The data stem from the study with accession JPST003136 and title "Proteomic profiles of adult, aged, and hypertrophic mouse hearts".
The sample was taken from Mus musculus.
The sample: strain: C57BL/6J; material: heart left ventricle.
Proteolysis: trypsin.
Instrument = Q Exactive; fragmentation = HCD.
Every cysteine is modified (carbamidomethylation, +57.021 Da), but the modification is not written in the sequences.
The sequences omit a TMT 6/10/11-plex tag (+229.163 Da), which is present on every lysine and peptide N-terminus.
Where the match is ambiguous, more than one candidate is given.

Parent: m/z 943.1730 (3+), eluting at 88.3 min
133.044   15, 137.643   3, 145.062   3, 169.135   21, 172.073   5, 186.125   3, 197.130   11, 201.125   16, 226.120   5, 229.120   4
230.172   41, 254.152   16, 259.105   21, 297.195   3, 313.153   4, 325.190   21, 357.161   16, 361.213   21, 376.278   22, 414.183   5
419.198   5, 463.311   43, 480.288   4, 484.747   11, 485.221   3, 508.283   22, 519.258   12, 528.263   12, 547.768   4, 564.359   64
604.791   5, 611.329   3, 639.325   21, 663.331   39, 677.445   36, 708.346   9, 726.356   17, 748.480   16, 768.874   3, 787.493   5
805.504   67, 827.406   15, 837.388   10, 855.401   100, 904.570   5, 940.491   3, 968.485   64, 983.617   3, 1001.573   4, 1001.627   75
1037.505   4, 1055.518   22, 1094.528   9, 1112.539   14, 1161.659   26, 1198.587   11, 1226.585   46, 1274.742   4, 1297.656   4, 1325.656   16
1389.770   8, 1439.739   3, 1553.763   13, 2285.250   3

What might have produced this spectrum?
{"MFMSELSGNVIDICPVGALTSK": "90%"}

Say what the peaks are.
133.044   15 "imm C(cam)", 137.643   3 "?", 145.062   3 "SG internal", 169.135   21 "PV-CO internal", 172.073   5 "GN internal", 186.125   3 "?", 197.130   11 "PV internal", 201.125   16 "LS internal", 226.120   5 "?", 229.120   4 "ID internal"
230.172   41 "whole tag", 254.152   16 "PVG internal", 259.105   21 "SGN internal", 297.195   3 "?", 313.153   4 "?", 325.190   21 "PVGA internal", 357.161   16 "CPV internal", 361.213   21 "b1", 376.278   22 "y1", 414.183   5 "CPVG internal"
419.198   5 "?", 463.311   43 "y2", 480.288   4 "a2", 484.747   11 "?", 485.221   3 "?", 508.283   22 "b2", 519.258   12 "?", 528.263   12 "?", 547.768   4 "?", 564.359   64 "y3"
604.791   5 "?", 611.329   3 "a3", 639.325   21 "b3", 663.331   39 "?", 677.445   36 "y4", 708.346   9 "b4-H2O", 726.356   17 "b4", 748.480   16 "y5", 768.874   3 "?", 787.493   5 "y6-H2O"
805.504   67 "y6", 827.406   15 "a5", 837.388   10 "b5-H2O", 855.401   100 "b5", 904.570   5 "y7", 940.491   3 "a6", 968.485   64 "b6", 983.617   3 "y8-H2O", 1001.573   4 "?", 1001.627   75 "y8"
1037.505   4 "b7-H2O", 1055.518   22 "b7", 1094.528   9 "b8-H2O", 1112.539   14 "b8", 1161.659   26 "y9", 1198.587   11 "a9", 1226.585   46 "b9", 1274.742   4 "y10", 1297.656   4 "a10", 1325.656   16 "b10"
1389.770   8 "y11", 1439.739   3 "?", 1553.763   13 "b12", 2285.250   3 "?"

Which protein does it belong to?
NADH-ubiquinone oxidoreductase 75 kDa subunit, mitochondrial (Ndufs1, Q91VD9), residues 213 to 234.

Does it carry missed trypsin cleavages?
Zero missed sites.

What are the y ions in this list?
y1, y2, y3, y4, y5, y6, y7, y8, y9, y10 and y11.

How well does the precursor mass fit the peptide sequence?
Theoretical m/z = 943.1651, thus error = +8.4 ppm.